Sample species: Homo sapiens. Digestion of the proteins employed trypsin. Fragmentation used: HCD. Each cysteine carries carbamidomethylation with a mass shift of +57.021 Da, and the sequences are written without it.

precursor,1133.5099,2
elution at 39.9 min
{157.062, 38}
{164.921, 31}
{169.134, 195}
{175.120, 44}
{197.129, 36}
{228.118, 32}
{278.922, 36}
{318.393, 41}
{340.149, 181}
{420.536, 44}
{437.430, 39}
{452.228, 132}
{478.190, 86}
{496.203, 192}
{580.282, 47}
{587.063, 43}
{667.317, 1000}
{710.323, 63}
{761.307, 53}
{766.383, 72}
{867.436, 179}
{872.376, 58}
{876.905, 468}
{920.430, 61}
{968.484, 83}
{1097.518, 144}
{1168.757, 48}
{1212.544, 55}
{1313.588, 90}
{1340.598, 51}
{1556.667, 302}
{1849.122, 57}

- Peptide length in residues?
  21 amino acid residues.

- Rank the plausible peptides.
  [Gln->pyro-Glu]-QIDSSPVGGETDETTVSQNYR, probability 99%

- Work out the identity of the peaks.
  y5 (667.317) | y16(2+) (876.905) | y14 (1556.667) | b5-H2O (496.203) | b3 (340.149) | y7 (867.436) | y9 (1097.518) | y3 (452.228) | y11 (1313.588) | y8 (968.484) | y6 (766.383) | b7 (710.323) | y17(2+) (920.430) | y10 (1212.544) | y4 (580.282) | y1 (175.120) | a2 (197.129)

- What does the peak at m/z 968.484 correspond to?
  You are looking at y8 at m/z 968.484, which corresponds to the last 8 residues (TTVSQNYR), charge 1+.

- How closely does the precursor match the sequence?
  Computed m/z 1133.5089, giving +0.9 ppm error.

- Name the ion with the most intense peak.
  At m/z 667.317 the ion is y5, which denotes the last 5 residues (SQNYR), charge 1+.

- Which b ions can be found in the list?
  b3 and b7.